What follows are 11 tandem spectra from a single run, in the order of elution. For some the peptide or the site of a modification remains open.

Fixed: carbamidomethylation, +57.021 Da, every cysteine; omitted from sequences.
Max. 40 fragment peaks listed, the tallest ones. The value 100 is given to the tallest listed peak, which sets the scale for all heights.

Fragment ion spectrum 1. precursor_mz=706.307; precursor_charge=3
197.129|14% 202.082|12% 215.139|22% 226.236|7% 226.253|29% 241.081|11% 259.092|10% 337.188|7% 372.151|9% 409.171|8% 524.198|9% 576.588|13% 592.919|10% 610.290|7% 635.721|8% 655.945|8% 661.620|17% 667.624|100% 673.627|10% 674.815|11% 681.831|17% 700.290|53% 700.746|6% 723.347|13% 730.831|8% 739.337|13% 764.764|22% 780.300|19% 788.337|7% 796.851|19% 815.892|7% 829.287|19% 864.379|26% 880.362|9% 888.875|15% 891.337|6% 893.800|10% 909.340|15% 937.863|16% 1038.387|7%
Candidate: SNSTPST[Phospho]PQGGGSHLHTESR
Match confidence: 50%
Annotated peaks:
700.290: prec-H2O+++
864.379: y(16)++
681.831: y(13)++
723.347: y(14)-H3PO4++
202.082: b(2)
372.151: b(4)-H2O

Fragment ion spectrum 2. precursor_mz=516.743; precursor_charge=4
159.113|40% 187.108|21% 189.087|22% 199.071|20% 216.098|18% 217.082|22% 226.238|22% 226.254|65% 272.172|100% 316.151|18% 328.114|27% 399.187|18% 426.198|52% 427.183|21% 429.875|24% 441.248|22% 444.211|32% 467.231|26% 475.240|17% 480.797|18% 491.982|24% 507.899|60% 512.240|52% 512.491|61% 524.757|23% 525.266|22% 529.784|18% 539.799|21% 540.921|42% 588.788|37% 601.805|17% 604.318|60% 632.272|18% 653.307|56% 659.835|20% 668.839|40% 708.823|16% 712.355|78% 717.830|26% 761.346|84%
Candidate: QSEVVSEEQNRPNKS[Phospho]PR
Match confidence: 99%
Annotated peaks:
272.172: y(2)
761.346: y(12)++
712.355: y(12)-H3PO4++
512.491: prec-NH3++++
507.899: y(12)+++
604.318: y(10)-H3PO4++
653.307: y(10)++
512.240: prec-H2O++++
426.198: b(4)-H2O
540.921: y(13)+++
159.113: int(VS-CO)
668.839: y(11)-H3PO4++
588.788: y(9)++
444.211: b(4)
328.114: b(3)-NH3
717.830: y(11)++
524.757: y(8)++
217.082: int(SE)
189.087: int(SE-CO)
525.266: b(5)-H2O
427.183: b(4)-NH3
187.108: int(VS)
539.799: y(9)-H3PO4++
199.071: b(2)-NH3
316.151: int(SEV)
216.098: b(2)
708.823: y(11)-H2O++

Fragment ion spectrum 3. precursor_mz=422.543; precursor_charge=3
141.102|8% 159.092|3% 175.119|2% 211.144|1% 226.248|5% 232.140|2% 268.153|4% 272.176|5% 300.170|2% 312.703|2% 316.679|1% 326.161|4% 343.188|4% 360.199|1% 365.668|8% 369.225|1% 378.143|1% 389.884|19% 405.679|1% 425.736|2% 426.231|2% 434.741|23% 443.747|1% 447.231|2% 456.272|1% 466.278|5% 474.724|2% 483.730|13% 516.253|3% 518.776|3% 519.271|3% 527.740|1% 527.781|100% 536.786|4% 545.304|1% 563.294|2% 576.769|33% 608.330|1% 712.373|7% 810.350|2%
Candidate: IWRPVS[Phospho]SQGR
Match confidence: 95%
Annotated peaks:
527.781: y(9)-H3PO4++
576.769: y(9)++
434.741: y(8)-H3PO4++
389.884: prec-H3PO4+++
483.730: y(8)++
712.373: y(7)-H3PO4
272.176: a(2)
343.188: int(WR)
159.092: imm. W
516.253: y(5)-H3PO4
447.231: y(4)
300.170: b(2)
810.350: y(7)
175.119: y(1)
474.724: y(8)-H2O++
232.140: y(2)
456.272: b(3)
405.679: y(7)++
360.199: y(3)

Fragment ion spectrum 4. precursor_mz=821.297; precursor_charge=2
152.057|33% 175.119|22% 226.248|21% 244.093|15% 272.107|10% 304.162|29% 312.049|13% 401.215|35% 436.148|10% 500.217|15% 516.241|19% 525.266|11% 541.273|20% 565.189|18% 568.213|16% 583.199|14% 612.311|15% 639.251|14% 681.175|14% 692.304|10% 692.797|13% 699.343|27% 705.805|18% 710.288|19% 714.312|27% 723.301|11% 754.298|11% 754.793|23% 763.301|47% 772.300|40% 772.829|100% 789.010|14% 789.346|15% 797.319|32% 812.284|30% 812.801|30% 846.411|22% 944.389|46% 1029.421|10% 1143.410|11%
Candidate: QDTS[Phospho]GEFSAAS[Phospho]PER
Match confidence: 55%
Also possible: QDT[Phospho]SGEFSAAS[Phospho]PER, probability 45%
Annotated peaks for the leading candidate:
944.389: y(8)
772.300: prec-H3PO4++
401.215: y(3)
797.319: y(7)
812.284: prec-H2O++
304.162: y(2)
699.343: y(7)-H3PO4
175.119: y(1)
846.411: y(8)-H3PO4
541.273: y(5)-H3PO4
710.288: y(6)
568.213: y(4)
612.311: y(6)-H3PO4
244.093: b(2)
639.251: y(5)
681.175: b(6)-NH3
1143.410: b(11)-H3PO4

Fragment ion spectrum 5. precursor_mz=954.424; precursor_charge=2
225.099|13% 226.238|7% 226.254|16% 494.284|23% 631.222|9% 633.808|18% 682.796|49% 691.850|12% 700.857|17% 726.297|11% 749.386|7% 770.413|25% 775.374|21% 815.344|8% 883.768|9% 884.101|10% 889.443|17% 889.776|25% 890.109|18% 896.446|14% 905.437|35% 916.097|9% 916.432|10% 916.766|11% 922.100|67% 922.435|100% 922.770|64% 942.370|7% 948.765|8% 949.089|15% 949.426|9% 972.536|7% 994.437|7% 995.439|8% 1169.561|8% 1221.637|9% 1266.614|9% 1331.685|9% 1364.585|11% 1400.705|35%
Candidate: [Gln->pyro-Glu]-QESTDSLAVGS[Phospho]PPKSEGR
Match confidence: 60%
Annotated peaks:
905.437: prec-H3PO4++
770.413: y(7)
896.446: y(9)-H3PO4
726.297: b(7)-H2O
631.222: b(6)
815.344: b(8)
995.439: y(9) isotope
994.437: y(9)

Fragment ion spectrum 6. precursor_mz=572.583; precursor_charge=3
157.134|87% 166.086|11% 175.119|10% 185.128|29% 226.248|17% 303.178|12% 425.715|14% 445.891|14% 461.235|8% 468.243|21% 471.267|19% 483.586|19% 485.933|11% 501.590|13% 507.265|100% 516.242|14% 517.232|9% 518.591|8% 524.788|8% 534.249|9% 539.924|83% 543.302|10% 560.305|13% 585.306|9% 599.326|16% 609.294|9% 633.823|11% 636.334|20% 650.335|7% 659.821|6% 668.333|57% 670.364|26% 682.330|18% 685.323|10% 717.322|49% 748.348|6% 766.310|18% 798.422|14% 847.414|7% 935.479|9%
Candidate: ALS[Phospho]M[Oxidation]AIHQAQVS[Phospho]QR
Match confidence: 99%
Annotated peaks:
157.134: a(2)
539.924: prec-H3PO4+++
717.322: y(12)-H3PO4++
185.128: b(2)
670.364: y(6)-H3PO4
468.243: y(8)-H3PO4++
471.267: y(4)-H3PO4
766.310: y(12)++
599.326: y(5)-H3PO4
798.422: y(7)-H3PO4
425.715: b(8)-H3PO4++
560.305: y(10)-H3PO4++
303.178: y(2)
633.823: y(11)-H3PO4++
175.119: y(1)
609.294: y(10)++
517.232: y(8)++
935.479: y(8)-H3PO4
585.306: b(6)-H3PO4
524.788: y(9)-H3PO4++
461.235: b(9)-H3PO4++

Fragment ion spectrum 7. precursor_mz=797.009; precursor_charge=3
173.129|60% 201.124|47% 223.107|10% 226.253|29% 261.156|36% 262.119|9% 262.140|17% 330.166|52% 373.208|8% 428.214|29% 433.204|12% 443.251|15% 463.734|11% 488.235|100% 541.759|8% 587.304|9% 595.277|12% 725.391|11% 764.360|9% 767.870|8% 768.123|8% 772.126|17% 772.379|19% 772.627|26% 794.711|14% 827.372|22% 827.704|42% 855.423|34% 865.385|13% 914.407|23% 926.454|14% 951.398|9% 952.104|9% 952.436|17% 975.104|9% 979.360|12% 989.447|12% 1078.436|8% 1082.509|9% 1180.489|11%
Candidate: YSDEADTQSVISS[Phospho]PQNVPEDK
Match confidence: 65%
Also possible: YSDEADTQSVIS[Phospho]SPQNVPEDK, probability 25%
Annotated peaks for the leading candidate:
488.235: y(4)
262.140: y(2)
926.454: y(8)
979.360: b(9)-H2O
463.734: y(8)++
1180.489: y(10)
223.107: a(2)
587.304: y(5)
1082.509: y(10)-H3PO4
1078.436: b(10)-H2O
541.759: y(10)-H3PO4++

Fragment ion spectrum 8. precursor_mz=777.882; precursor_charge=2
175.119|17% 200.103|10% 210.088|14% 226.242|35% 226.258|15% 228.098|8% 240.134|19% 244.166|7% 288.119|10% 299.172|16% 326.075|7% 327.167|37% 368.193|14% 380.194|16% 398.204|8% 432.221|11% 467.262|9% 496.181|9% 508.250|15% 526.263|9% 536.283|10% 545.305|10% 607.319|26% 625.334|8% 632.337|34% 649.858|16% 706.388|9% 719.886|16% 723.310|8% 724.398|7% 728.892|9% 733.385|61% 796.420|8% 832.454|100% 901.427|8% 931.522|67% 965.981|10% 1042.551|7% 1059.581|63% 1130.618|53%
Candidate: ASS[Phospho]VAQVVTSLQER
Match confidence: 90%
Also possible: AS[Phospho]SVAQVVTSLQER, probability 10%
Organism: Arabidopsis thaliana
Annotated peaks for the leading candidate:
832.454: y(7)
931.522: y(8)
1059.581: y(9)
733.385: y(6)
1130.618: y(10)
327.167: b(4)-H3PO4
632.337: y(5)
175.119: y(1)
649.858: y(12)-H3PO4++
299.172: int(VAQ)
432.221: y(3)
200.103: int(AQ)
545.305: y(4)
728.892: prec-H3PO4++
496.181: b(5)
526.263: b(6)-H3PO4
398.204: b(5)-H3PO4
228.098: b(3)-H3PO4
625.334: b(7)-H3PO4
723.310: b(7)
724.398: b(8)-H3PO4
326.075: b(3)
1042.551: y(9)-NH3

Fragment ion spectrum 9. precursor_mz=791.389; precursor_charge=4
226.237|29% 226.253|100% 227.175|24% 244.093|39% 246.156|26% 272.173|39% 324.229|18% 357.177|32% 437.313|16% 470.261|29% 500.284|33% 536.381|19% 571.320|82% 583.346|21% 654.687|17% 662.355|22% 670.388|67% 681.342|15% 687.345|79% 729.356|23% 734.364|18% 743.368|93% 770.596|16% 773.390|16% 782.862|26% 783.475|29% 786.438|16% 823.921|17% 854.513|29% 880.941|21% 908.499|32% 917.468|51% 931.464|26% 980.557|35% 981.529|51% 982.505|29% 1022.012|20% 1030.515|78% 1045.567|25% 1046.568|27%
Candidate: LINELSGSDSSPTTNTIERS[Phospho]PPPVQSLSR
Match confidence: 85%
Annotated peaks:
687.345: y(18)+++
1030.515: y(18)++
981.529: y(18)-H3PO4++
980.557: y(9)
500.284: int(TIER)
357.177: int(INE)
470.261: b(4)
931.464: y(16)++
227.175: b(2)
880.941: y(15)++
583.346: b(5)
1022.012: y(18)-NH3++
823.921: y(14)++
773.390: y(13)++
Likely co-fragmented peptide: LPILVKGVLTGEDAR, charge 2, m/z 790.97; its peaks: y(2) 246.156, b(3) 324.229, b(4) 437.313, b(5) 536.381, y(9) 917.468, y(10) 1045.567

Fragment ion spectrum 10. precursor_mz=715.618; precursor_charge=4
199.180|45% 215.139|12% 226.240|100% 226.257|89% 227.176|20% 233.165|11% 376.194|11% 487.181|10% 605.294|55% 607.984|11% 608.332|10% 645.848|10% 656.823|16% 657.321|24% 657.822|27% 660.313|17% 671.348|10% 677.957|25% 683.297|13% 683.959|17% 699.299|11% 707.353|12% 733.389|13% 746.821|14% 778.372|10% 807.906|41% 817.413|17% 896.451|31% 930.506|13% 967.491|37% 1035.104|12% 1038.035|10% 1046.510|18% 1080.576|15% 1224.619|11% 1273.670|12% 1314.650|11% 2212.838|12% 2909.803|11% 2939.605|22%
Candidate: IIGFDNTRQVQCISFIAYKPPSFTG
Match confidence: 90%
Organism: Arabidopsis thaliana
Annotated peaks:
605.294: y(6)
199.180: a(2)
807.906: b(14)-H2O++
967.491: y(9)
896.451: y(8)
227.176: b(2)
1080.576: y(10)
733.389: y(7)

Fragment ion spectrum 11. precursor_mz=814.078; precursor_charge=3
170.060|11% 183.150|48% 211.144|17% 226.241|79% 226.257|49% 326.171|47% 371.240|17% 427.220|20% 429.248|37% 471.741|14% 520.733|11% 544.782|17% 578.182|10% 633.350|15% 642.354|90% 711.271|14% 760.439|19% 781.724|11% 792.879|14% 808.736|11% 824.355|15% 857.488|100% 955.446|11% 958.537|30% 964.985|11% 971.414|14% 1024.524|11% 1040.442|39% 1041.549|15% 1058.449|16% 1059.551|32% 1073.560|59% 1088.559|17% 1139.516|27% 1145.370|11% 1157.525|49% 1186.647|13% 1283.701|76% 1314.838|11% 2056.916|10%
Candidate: KQAS[Phospho]SELFSVPIDTPPELVFR
Match confidence: 60%
Also possible: KQASS[Phospho]ELFSVPIDTPPELVFR, probability 35%
Annotated peaks for the leading candidate:
857.488: y(7)
642.354: y(11)++
1283.701: y(11)
1073.560: y(9)
1157.525: b(10)
183.150: int(PI-CO)
326.171: int(PID)
1040.442: b(9)-H2O
429.248: y(7)++
1059.551: b(10)-H3PO4
958.537: y(8)
1139.516: b(10)-H2O
427.220: int(PIDT)
760.439: y(6)
211.144: int(PI)
1058.449: b(9)
824.355: b(7)
633.350: y(11)-H2O++
711.271: b(6)
1186.647: y(10)

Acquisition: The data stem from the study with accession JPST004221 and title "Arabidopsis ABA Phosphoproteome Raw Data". The sample analysed here came from Arabidopsis thaliana. Recorded for this sample: strain: Col-0; genotype: wild type; material: shoot; treatment: abscisic acid (ABA); dose: 50 µM; time: 90 min; extract: phosphopeptide enrichment (HAMMOC). Proteolysis was carried out with trypsin. Peptides were fragmented with HCD and the spectra were recorded on Q Exactive.